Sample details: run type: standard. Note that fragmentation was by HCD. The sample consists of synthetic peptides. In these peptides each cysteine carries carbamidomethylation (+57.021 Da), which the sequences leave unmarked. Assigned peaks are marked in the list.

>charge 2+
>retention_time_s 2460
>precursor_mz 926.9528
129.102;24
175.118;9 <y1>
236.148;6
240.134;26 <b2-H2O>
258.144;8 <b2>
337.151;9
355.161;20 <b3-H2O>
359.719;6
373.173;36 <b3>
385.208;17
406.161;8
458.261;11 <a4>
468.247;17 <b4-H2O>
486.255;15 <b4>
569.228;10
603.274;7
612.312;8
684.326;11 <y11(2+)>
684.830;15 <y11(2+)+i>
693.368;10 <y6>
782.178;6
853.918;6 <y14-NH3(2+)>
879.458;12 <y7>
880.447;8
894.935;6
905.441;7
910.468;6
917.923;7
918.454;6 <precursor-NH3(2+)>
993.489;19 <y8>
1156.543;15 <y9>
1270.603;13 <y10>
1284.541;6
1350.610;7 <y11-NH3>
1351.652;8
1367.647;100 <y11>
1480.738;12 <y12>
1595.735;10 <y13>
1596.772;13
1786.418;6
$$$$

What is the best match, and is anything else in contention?
EKDLPNYNWNSFGLR, probability 0.99

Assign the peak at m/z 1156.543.
Ion y9 is the peak at m/z 1156.543: the last 9 residues (YNWNSFGLR), charge 1+.

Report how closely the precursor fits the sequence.
Error +0.4 ppm vs. calculated m/z 926.9525.

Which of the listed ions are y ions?
y1, y6, y7, y8, y9, y10, y11, y12 and y13.